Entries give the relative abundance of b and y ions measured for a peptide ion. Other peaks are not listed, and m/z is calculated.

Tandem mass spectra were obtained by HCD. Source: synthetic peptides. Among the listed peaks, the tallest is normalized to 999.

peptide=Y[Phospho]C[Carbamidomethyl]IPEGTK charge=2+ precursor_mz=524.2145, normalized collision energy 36
147.1128 ... 60 y1;
248.1605 ... 40 y2;
305.1819 ... 280 y3;
404.0676 ... 220 b2;
434.2245 ... 90 y4;
517.1517 ... 30 b3;
531.2773 ... 999 y5;
644.3614 ... 190 y6;
804.3920 ... 30 y7

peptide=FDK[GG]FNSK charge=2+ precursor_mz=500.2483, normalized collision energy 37
147.1128 ... 400 y1;
234.1448 ... 619 y2;
263.1026 ... 230 b2;
348.1878 ... 759 y3;
369.2007 ... 40 y5(2+);
495.2562 ... 999 y4;
505.2405 ... 350 b3;
652.3090 ... 60 b4;
737.3940 ... 480 y5;
852.4210 ... 599 y6

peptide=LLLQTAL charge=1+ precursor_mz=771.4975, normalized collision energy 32
132.1019 ... 30 y1;
203.1390 ... 70 y2;
227.1754 ... 999 b2;
304.1867 ... 70 y3;
340.2595 ... 290 b3;
432.2453 ... 100 y4;
468.3181 ... 70 b4;
569.3657 ... 50 b5;
640.4028 ... 70 b6

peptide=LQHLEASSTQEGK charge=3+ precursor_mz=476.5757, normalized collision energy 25
147.1128 ... 30 y1;
204.1343 ... 180 y2;
231.1214 ... 20 y4(2+);
242.1499 ... 70 b2;
246.6501 ... 20 b4(2+);
281.6452 ... 140 y5(2+);
311.1714 ... 310 b5(2+);
325.1612 ... 150 y6(2+);
333.1768 ... 140 y3;
346.6899 ... 260 b6(2+);
368.6772 ... 130 y7(2+);
379.2088 ... 190 b3;
390.2060 ... 210 b7(2+);
404.1958 ... 40 y8(2+);
433.7220 ... 40 b8(2+);
461.2354 ... 330 y4;
484.2458 ... 10 b9(2+);
492.2929 ... 100 b4;
548.2751 ... 10 b10(2+);
562.2831 ... 639 y5;
593.7886 ... 130 y11(2+);
612.7964 ... 20 b11(2+);
621.3355 ... 320 b5;
649.3151 ... 999 y6;
657.8179 ... 130 y12(2+);
692.3726 ... 380 b6;
736.3472 ... 410 y7;
779.4046 ... 140 b7;
807.3843 ... 200 y8;
866.4366 ... 40 b8;
936.4269 ... 20 y9;
1049.5110 ... 20 y10

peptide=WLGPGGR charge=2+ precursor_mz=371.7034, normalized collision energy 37
175.1190 ... 240 y1;
193.6110 ... 50 y4(2+);
232.1404 ... 30 y2;
289.1619 ... 110 y3;
300.1707 ... 20 b2;
386.2146 ... 280 y4;
443.2361 ... 999 y5;
556.3202 ... 440 y6

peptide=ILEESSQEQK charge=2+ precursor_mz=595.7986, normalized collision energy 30
147.1128 ... 40 y1;
227.1754 ... 390 b2;
275.1714 ... 50 y2;
353.6719 ... 20 y6(2+);
356.2180 ... 70 b3;
404.2140 ... 50 y3;
485.2606 ... 20 b4;
532.2725 ... 30 y4;
539.2566 ... 50 y9(2+);
619.3046 ... 110 y5;
706.3366 ... 270 y6;
835.3792 ... 360 y7;
964.4218 ... 999 y8;
1077.5059 ... 230 y9

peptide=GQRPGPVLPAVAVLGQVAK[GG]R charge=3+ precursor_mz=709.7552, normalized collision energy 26
175.1190 ... 70 y1;
342.1884 ... 20 b3;
358.2141 ... 20 y5(2+);
403.2376 ... 40 b8(2+);
417.2568 ... 60 y2;
443.2669 ... 110 y7(2+);
451.7640 ... 50 b9(2+);
487.2825 ... 140 b10(2+);
488.2939 ... 200 y3;
492.8011 ... 30 y8(2+);
528.3196 ... 40 y9(2+);
536.8167 ... 370 b11(2+);
572.3353 ... 899 b12(2+);
587.3624 ... 160 y4;
621.8695 ... 529 b13(2+);
661.8988 ... 110 y12(2+);
678.4115 ... 190 b14(2+);
692.3839 ... 50 b7;
706.9222 ... 60 b15(2+);
715.4210 ... 200 y5;
770.9515 ... 60 b16(2+);
772.4424 ... 999 y6;
805.4679 ... 290 b8;
820.4858 ... 90 b17(2+);
885.5265 ... 490 y7;
973.5578 ... 80 b10;
977.0732 ... 50 b19(2+);
984.5949 ... 160 y8;
1055.6320 ... 120 y9;
1072.6262 ... 80 b11;
1143.6633 ... 160 b12;
1242.7317 ... 90 b13;
1322.7903 ... 30 y12

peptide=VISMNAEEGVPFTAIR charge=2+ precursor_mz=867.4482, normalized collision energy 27
175.1190 ... 50 y1;
213.1598 ... 100 b2;
288.2030 ... 20 y2;
300.1918 ... 130 b3;
359.2401 ... 50 y3;
460.2878 ... 40 y4;
545.2752 ... 30 b5;
607.3562 ... 20 y5;
616.3123 ... 40 b6;
704.4090 ... 999 y6;
745.3549 ... 20 b7;
803.4774 ... 70 y7;
860.4988 ... 370 y8;
874.3975 ... 20 b8;
931.4189 ... 40 b9;
989.5414 ... 300 y9;
1030.4874 ... 40 b10;
1118.5841 ... 330 y10;
1189.6212 ... 200 y11;
1303.6641 ... 230 y12;
1434.7046 ... 50 y13;
1521.7366 ... 170 y14

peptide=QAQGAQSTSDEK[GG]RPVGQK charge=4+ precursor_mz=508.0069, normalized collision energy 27
200.1030 ... 500 b2;
385.1830 ... 120 b4;
456.2201 ... 200 b5;
463.7802 ... 110 y7(2+);
482.5829 ... 220 y12(3+);
525.2692 ... 270 y13(3+);
528.3140 ... 200 y5;
548.9482 ... 579 y14(3+);
566.6116 ... 160 b15(3+);
567.9553 ... 400 y15(3+);
584.2787 ... 260 b6;
585.6187 ... 230 b16(3+);
585.8149 ... 150 y9(2+);
610.6415 ... 110 y16(3+);
629.3309 ... 539 y10(2+);
679.8548 ... 460 y11(2+);
723.3708 ... 999 y12(2+);
787.4001 ... 300 y13(2+)

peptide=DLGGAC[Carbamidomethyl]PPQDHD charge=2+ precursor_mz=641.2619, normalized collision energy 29
229.1183 ... 110 b2;
271.1037 ... 20 y2;
286.1397 ... 40 b3;
343.1612 ... 90 b4;
354.6510 ... 30 y6(2+);
386.1306 ... 20 y3;
414.1983 ... 130 b5;
434.6663 ... 90 y7(2+);
514.1892 ... 10 y4;
527.2064 ... 20 y10(2+);
574.2290 ... 60 b6;
611.2420 ... 130 y5;
708.2947 ... 999 y6;
868.3254 ... 230 y7;
939.3625 ... 60 y8;
996.3840 ... 80 y9;
1053.4054 ... 240 y10

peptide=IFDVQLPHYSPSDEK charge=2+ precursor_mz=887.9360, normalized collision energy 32
147.1128 ... 60 y1;
261.1598 ... 140 b2;
276.1554 ... 130 y2;
376.1867 ... 589 b3;
391.1823 ... 30 y3;
475.2551 ... 140 b4;
478.2144 ... 30 y4;
481.7143 ... 30 y8(2+);
530.2407 ... 70 y9(2+);
575.2672 ... 330 y5;
586.7828 ... 20 y10(2+);
603.3137 ... 190 b5;
650.8120 ... 20 y11(2+);
662.2991 ... 270 y6;
700.3463 ... 60 y12(2+);
716.3978 ... 60 b6;
757.8597 ... 50 y13(2+);
825.3625 ... 190 y7;
831.3939 ... 50 y14(2+);
950.5094 ... 30 b8;
962.4214 ... 140 y8;
1059.4741 ... 999 y9;
1113.5728 ... 40 b9;
1172.5582 ... 170 y10;
1200.6047 ... 40 b10;
1300.6168 ... 60 y11;
1399.6852 ... 40 y12;
1499.7166 ... 40 b13;
1514.7122 ... 70 y13;
1628.7592 ... 10 b14

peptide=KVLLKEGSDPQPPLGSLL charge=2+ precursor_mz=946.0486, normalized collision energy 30
228.1707 ... 10 b2;
245.1860 ... 20 y2;
341.2547 ... 40 b3;
454.3388 ... 60 b4;
582.4337 ... 60 b5;
598.3377 ... 40 b11(2+);
599.3763 ... 110 y6;
646.8641 ... 50 b12(2+);
695.3904 ... 40 b13(2+);
696.4291 ... 999 y7;
751.9325 ... 60 b14(2+);
768.4978 ... 20 b7;
780.4432 ... 40 b15(2+);
823.9592 ... 90 b16(2+);
855.5298 ... 20 b8;
880.5013 ... 70 b17(2+);
921.5404 ... 100 y9;
970.5568 ... 270 b9;
1067.6095 ... 30 b10;
1195.6681 ... 400 b11;
1292.7208 ... 20 b12